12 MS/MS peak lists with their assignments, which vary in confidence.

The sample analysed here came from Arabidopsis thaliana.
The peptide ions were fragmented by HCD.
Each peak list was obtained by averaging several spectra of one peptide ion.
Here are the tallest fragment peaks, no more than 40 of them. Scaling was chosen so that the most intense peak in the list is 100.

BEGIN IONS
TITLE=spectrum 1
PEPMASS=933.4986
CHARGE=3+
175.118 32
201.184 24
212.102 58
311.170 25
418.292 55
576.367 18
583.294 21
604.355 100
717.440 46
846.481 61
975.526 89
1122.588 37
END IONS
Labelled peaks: y1 +R = 175.118, y5 = 583.294, b1 +(+304.21)-L = 418.292, b3 +GE = 604.355, b4 +I = 717.440, b5 +E = 846.481, b6 +E = 975.526, b7 +F = 1122.588, a3 = 576.367, int(PN) = 212.102, int(PNV) = 311.170
Rank 1: (+304.21)-LGEIEEFILMPNVANLQHVGDR (prob. 90%)
Bonds covered: 8 of 21
Residues the ladder does not order: G2-E3, I8-Q17, H18-D21

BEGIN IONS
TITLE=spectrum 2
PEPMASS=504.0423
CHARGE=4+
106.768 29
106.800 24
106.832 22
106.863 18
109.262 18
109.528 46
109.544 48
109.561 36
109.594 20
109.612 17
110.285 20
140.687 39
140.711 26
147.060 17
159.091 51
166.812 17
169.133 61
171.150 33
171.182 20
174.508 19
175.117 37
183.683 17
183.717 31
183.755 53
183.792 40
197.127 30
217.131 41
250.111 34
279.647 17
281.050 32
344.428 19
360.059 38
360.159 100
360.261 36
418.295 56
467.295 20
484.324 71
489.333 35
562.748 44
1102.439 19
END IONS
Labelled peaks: y1 +R = 175.117, y4 +PVL = 484.324, b1 +(+304.21)-I = 418.295, b2 +A = 489.333, y4-NH3 = 467.295, imm W = 159.091
Rank 1: (+304.21)-IAWEEPFGPVVPVLR (prob. 90%)
Bonds covered: 4 of 14
From protein: NADP-dependent glyceraldehyde-3-phosphate dehydrogenase (ALDH11A3, Q1WIQ6)
Residues the ladder does not order: W3-V11, P12-L14

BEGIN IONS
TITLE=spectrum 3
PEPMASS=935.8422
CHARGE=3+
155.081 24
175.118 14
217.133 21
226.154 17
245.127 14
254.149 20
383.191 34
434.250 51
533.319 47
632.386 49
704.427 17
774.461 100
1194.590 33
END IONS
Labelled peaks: y1 +R = 175.118, y11 = 1194.590, b1 +(+304.21)-E = 434.250, b2 +V = 533.319, b3 +V = 632.386, b5 +AA = 774.461, int(PG) = 155.081, int(PF-CO) = 217.133, int(PF) = 245.127, int(PGV) = 254.149, int(PGVE) = 383.191
Rank 1: (+304.21)-EVVAAPGVELGSVVPFTTMQGAVSR (prob. 90%)
Bonds covered: 6 of 24
From protein: Dihydrolipoyllysine-residue acetyltransferase component 5 of pyruvate dehydrogenase complex, chloroplastic (EMB3003, Q9C8P0)
Residues the ladder does not order: P6-V14, P15-S24

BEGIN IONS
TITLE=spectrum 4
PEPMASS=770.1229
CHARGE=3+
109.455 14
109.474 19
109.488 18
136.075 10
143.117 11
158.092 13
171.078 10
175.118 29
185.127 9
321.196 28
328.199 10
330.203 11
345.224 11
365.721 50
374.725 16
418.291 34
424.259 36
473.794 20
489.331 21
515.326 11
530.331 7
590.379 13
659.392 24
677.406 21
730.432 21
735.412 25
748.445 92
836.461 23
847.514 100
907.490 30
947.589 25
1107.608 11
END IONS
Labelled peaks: y1 +R = 175.118, y3 +GL = 345.224, y5 +GL = 515.326, y7 +GY = 735.412, y8 +T = 836.461, y9 +A = 907.490, y11 +SL = 1107.608, b1 +(+304.21)-L = 418.291, b2 +A = 489.331, b3 +T = 590.379, b4 +S = 677.406, b5 +A = 748.445, b6 +V = 847.514, y1-NH3 = 158.092, y3-NH3 = 328.199, b4-H2O = 659.392, b5-H2O = 730.432, int(LA) = 185.127, imm Y = 136.075
Rank 1: (+304.21)-LATSAVVLAASLATGYGLGLR (prob. 99%)
Bonds covered: 13 of 20
From protein: Protein TIC110, chloroplastic (TIC110, Q8LPR9)
Residues the ladder does not order: V7-A10, S11-L12, G15-Y16, G17-L18, G19-L20

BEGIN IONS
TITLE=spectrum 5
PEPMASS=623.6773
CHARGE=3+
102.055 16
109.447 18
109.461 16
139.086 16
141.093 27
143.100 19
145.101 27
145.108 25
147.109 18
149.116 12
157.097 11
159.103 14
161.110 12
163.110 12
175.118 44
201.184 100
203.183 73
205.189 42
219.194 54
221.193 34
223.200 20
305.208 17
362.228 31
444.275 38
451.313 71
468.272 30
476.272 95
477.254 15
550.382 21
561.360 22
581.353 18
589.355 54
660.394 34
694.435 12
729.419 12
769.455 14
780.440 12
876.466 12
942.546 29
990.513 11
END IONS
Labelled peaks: y1 +K(+304.21) = 451.313, y2 +V = 550.382, y4 +DD = 780.440, b1 +(+304.21)-G = 362.228, b2 +N = 476.272, b3 +L = 589.355, b4 +A = 660.394, b6 +SE = 876.466, b7 +N = 990.513, b5-H2O = 729.419, a3 = 561.360, imm E = 102.055, tag ion = 305.208
Rank 1: (+304.21)-GNLASENVDDVK(+304.21) (prob. 99%)
Bonds covered: 9 of 11
From protein: Endoplasmin homolog (HSP90-7, Q9STX5)
Residues the ladder does not order: S5-E6

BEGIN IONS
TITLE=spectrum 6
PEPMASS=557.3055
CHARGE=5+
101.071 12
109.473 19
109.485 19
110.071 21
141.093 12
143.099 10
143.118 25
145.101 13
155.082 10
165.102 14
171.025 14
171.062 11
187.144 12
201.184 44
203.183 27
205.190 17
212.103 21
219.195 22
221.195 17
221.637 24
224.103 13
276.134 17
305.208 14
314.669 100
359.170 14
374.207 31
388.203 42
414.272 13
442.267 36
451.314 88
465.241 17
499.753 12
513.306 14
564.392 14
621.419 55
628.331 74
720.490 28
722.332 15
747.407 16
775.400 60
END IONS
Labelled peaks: y1 +K(+304.21) = 451.314, y2 +L = 564.392, y3 +G = 621.419, y4 +V = 720.490, b1 +(+304.21)-H = 442.267, b1^2 = 221.637, b2 +A = 513.306, b3 +D = 628.331, b3^2 = 314.669, b4 +F = 775.400, b4^2 = 388.203, b6^2 +PG = 465.241, b7-H2O^2 = 499.753, b12-NH3^2 = 722.332, a1 = 414.272, a4 = 747.407, int(PG) = 155.082, int(FQ) = 276.134, imm Q = 101.071, imm H = 110.071, tag ion = 305.208
Rank 1: (+304.21)-HADFPGSNN(+0.98)GTGLFQTIVGLK(+304.21) (prob. 70%); or (+304.21)-HADFPGSN(+0.98)NGTGLFQTIVGLK(+304.21) (prob. 10%); or (+304.21)-HADFPGSNNGTGLFQ(+0.98)TIVGLK(+304.21) (prob. 10%)
From protein: Phosphoribulokinase, chloroplastic (At1g32060, P25697)

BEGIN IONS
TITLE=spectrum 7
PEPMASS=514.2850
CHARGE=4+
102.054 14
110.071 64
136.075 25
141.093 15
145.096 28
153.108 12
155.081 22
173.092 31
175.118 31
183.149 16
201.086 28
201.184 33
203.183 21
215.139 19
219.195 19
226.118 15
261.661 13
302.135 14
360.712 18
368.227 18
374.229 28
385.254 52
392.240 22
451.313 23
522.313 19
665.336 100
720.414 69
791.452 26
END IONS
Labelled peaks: y1 +R = 175.118, y3 +PI = 385.254, y4 +H = 522.313, y4^2 = 261.661, y6 +PT = 720.414, y6^2 = 360.712, y7 +A = 791.452, b1 +(+304.21)-S = 392.240, b4 +ASD = 665.336, y3-NH3 = 368.227, int(AT-CO) = 145.096, int(AT-H2O) = 155.081, int(AT) = 173.092, int(AE) = 201.086, int(TAE) = 302.135, imm E = 102.054, imm H = 110.071
Rank 1: (+304.21)-SASDIATAELAPTHPIR (prob. 90%)
Bonds covered: 7 of 16
From protein: 14-3-3-like protein GF14 psi (GRF3, P42644)
Residues the ladder does not order: A2-D4, I5-L10, P12-T13, P15-I16

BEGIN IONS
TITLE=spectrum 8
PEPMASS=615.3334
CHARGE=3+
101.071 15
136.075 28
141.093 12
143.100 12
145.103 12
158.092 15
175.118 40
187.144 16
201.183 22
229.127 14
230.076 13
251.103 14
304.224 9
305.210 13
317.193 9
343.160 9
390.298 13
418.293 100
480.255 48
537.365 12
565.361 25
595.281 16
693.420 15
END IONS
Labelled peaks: y1 +R = 175.118, y3 +AA = 317.193, y4 +Y = 480.255, y5 +D = 595.281, b1 +(+304.21)-L = 418.293, b2 +F = 565.361, b3 +Q = 693.420, y1-NH3 = 158.092, y2-NH3 = 229.127, a1 = 390.298, a2 = 537.365, int(DN) = 230.076, int(IDN) = 343.160, imm Q = 101.071, imm Y = 136.075, tag ion = 305.210
Rank 1: (+304.21)-LFQTIDNLDYAAR (prob. 99%)
Bonds covered: 7 of 12
From protein: Oxygen-evolving enhancer protein 3-2, chloroplastic (PSBQ2, Q41932)
Residues the ladder does not order: T4-L8

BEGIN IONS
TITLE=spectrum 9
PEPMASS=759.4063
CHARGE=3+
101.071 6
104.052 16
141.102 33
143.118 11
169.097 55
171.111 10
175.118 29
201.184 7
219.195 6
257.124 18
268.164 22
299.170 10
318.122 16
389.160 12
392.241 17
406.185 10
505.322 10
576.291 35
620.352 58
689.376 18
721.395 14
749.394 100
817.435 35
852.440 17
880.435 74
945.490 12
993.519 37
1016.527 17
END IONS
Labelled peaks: y1 +R = 175.118, y3 +AC(+57.02) = 406.185, y5 +GI = 576.291, y6 +I = 689.376, y8 +GA = 817.435, y9 +Q = 945.490, y10 +A = 1016.527, b1 +(+304.21)-S = 392.241, b2 +L = 505.322, b3 +D = 620.352, b4 +E = 749.394, b5 +M = 880.435, b6 +L = 993.519, y2-NH3 = 318.122, y3-NH3 = 389.160, a4 = 721.395, a5 = 852.440, int(PA-CO) = 141.102, int(AV-CO) = 143.118, int(PA) = 169.097, int(AV) = 171.111, int(AQG) = 257.124, int(PAV) = 268.164, int(VAQ) = 299.170, imm Q = 101.071, imm M = 104.052
Rank 1: (+304.21)-SLDEMLPAVAQGAIGIAC(+57.02)R (prob. 99%)
Bonds covered: 13 of 18
From protein: Porphobilinogen deaminase, chloroplastic (HEMC, Q43316)
Residues the ladder does not order: P7-V9, G12-A13, G15-I16, A17-C18

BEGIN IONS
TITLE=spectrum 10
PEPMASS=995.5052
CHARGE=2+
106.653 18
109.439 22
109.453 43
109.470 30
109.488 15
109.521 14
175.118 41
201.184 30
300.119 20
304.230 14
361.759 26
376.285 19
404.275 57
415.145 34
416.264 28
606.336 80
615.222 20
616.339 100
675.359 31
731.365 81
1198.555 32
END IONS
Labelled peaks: y1 +R = 175.118, y3 +QL = 416.264, y5 +AE = 616.339, y6 +D = 731.365, y11 = 1198.555, b1 +(+304.21)-V = 404.275, b3 +SD = 606.336, b4-H2O = 675.359, a1 = 376.285, int(PSD) = 300.119, int(PSDD) = 415.145, int(PSDDAE) = 615.222
Rank 1: (+304.21)-VSDSVPAPSDDAEQLR (prob. 90%)
Bonds covered: 7 of 15
From protein: Annexin D1 (ANN1, Q9SYT0)
Residues the ladder does not order: S2-D3, S4-V5, P6-D10, A12-E13, Q14-L15

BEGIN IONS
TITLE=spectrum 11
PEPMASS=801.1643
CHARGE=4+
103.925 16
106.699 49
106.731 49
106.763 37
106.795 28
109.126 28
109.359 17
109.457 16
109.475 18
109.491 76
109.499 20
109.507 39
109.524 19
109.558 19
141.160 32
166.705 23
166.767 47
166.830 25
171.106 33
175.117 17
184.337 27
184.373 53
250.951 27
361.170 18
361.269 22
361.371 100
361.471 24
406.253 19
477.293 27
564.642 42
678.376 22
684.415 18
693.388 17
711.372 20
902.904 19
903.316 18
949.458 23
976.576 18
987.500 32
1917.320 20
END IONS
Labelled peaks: y1 +R = 175.117, y5 = 678.376, y8 +GVD = 949.458, b1 +(+304.21)-T = 406.253, b2 +A = 477.293, b4 +FS = 711.372, b6 +FE = 987.500, b4-H2O = 693.388
Rank 1: (+304.21)-TAFSFEFFPPK(+304.21)TEDGVDNLFER (prob. 90%)
Bonds covered: 7 of 21
From protein: Methylenetetrahydrofolate reductase (NADH) 2 (MTHFR2, O80585)
Residues the ladder does not order: F3-S4, F5-E6, F7-D14, G15-D17, N18-E21

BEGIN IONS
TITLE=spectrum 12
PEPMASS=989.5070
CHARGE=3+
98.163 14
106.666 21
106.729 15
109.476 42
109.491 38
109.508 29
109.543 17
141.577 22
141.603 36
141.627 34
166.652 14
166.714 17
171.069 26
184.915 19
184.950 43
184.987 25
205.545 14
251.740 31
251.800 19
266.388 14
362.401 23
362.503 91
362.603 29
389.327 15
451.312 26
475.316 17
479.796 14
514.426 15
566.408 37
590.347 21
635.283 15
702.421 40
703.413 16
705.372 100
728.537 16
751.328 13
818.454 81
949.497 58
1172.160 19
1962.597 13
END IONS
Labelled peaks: y1 +K(+304.21) = 451.312, b2 +(+304.21)-GI = 475.316, b3 +D = 590.347, b4 +D = 705.372, b5 +I = 818.454, b6 +M = 949.497
Rank 1: (+304.21)-GIDDIMVSLAANDGIDWFDYK(+304.21) (prob. 90%)
Bonds covered: 6 of 20
From protein: Ferredoxin--NADP reductase, leaf isozyme 2, chloroplastic (LFNR2, Q8W493)
Residues the ladder does not order: G1-I2, V7-Y20